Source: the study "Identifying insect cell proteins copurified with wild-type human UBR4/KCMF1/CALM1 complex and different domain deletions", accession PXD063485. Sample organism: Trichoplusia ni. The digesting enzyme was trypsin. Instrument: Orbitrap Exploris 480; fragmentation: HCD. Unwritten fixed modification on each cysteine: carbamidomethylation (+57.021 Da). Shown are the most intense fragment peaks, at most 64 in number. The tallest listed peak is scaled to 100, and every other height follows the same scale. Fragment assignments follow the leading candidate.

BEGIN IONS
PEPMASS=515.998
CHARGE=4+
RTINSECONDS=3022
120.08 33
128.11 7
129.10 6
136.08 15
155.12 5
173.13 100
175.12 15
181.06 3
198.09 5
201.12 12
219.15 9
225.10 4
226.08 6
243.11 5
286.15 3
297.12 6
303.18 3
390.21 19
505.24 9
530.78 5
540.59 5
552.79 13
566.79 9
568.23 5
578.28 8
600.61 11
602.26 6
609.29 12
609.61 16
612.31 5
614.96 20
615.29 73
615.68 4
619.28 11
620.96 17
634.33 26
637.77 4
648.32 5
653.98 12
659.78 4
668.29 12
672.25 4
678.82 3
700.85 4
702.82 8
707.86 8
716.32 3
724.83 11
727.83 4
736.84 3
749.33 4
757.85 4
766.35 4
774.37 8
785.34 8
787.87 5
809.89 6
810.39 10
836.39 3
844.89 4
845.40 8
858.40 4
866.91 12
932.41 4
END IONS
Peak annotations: no assignments
Putative IDs: not identified
Precursor neutral mass: 2059.963 Da